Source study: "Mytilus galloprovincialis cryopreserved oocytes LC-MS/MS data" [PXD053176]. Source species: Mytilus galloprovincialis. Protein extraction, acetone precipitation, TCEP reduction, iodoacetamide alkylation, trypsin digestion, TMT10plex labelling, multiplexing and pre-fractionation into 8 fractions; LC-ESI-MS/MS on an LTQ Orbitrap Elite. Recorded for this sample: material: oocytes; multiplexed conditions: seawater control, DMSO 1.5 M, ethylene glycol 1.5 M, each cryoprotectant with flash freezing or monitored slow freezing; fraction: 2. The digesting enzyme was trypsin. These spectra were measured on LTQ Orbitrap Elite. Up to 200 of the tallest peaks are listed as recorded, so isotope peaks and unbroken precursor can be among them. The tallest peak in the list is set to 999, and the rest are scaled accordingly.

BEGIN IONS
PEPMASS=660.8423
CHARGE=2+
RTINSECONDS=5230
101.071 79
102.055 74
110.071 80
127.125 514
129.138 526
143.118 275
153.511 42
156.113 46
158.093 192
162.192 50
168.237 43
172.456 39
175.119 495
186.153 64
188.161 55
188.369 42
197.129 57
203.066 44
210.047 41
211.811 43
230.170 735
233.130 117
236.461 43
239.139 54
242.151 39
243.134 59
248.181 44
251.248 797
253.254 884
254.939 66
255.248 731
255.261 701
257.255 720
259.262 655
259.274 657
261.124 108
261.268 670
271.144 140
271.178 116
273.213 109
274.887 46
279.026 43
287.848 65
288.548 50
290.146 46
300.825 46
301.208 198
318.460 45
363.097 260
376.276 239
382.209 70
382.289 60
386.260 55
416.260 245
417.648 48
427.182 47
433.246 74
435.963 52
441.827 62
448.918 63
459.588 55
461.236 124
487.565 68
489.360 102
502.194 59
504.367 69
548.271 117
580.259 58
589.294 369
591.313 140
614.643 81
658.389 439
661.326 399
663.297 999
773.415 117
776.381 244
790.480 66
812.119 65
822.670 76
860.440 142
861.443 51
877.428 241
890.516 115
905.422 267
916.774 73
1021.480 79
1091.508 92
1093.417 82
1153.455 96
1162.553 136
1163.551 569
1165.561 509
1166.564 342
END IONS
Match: (tmt)-AC(cam)SDLEQLR
Assignment confidence: high
Close rivals: -
Monoisotopic mass: 1319.6706 Da
Intensity explained: 34%
Bond coverage: 7 of 8
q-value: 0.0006
Protein's organism: Mytilus galloprovincialis
Measured neutral mass: 1319.670 Da
Fragment matches:
663.297,b4
230.170,intact tag
129.138,reporter
127.125,reporter
175.119,y1
658.389,y5
905.422,b6
363.097,int. C(cam)SD
416.260,y3
776.381,b5
877.428,a6
301.208,b1
158.093,y1-NH3
860.440,y7
461.236,b2
548.271,b3
773.415,y6
271.178,y2-NH3
273.213,a1
101.071,immonium Q
433.246,a2
102.055,immonium E
861.443,y7+i